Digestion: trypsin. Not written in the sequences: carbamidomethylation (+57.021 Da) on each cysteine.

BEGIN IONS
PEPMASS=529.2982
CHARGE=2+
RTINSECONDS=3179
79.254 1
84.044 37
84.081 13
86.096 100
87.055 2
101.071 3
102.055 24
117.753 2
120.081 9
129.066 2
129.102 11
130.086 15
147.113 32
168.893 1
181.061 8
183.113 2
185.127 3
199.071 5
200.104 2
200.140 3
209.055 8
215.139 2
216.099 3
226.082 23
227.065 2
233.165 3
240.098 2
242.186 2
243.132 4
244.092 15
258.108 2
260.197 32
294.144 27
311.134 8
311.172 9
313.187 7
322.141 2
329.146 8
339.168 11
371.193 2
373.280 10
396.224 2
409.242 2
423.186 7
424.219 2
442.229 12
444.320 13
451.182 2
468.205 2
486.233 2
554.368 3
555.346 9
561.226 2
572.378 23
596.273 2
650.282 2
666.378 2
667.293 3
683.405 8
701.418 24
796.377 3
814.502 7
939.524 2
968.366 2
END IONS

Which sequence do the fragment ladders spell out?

Neutral precursor mass: 1056.582 Da, from m/z 529.2982 at charge 2+.

The y-ion series, read from the C-terminus, with a start of 19.018 (water plus a proton):
y1 147.113: +128.095 = K
y2 260.197: +113.084 = L/I
y3 373.280: +113.083 = L/I
y4 444.320: +71.040 = A
y5 572.378: +128.058 = Q
y6 701.418: +129.040 = E
y7 814.502: +113.084 = L/I
From the end of the y ladder to the whole peptide (MH+): 243.09 = possibly D + Q, or E + N, or G + W (order not shown)

These steps get as far as [gap 243.09]LEQALLK, leaving the gaps open. L = Leu or Ile.

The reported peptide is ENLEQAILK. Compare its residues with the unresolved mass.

243.09 Da is EN, whose residues add up to 243.086.
Its calculated mass is 1056.582 Da, and the precursor gives 1056.582.

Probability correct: 99%
Annotation:
147.11,y1
260.20,y2
373.28,y3
444.32,y4
572.38,y5
701.42,y6
814.50,y7
244.09,b2
129.10,y1-H2O
130.09,y1-NH3
242.19,y2-H2O
555.35,y5-NH3
683.41,y6-H2O
226.08,b2-H2O
227.07,b2-NH3
339.17,b3-H2O
468.21,b4-H2O
596.27,b5-H2O
102.06,a1
216.10,a2
185.13,internal AI
200.10,internal QA
215.14,internal LE-CO
240.10,internal EQ-H2O
243.13,internal LE
258.11,internal EQ
311.13,internal EQA-H2O
313.19,internal QAI
329.15,internal EQA
371.19,internal LEQ
442.23,internal LEQA
84.04,Imm-E-H2O
84.08,Imm-K-NH3
86.10,Imm-L/I
87.06,Imm-N
101.07,Imm-Q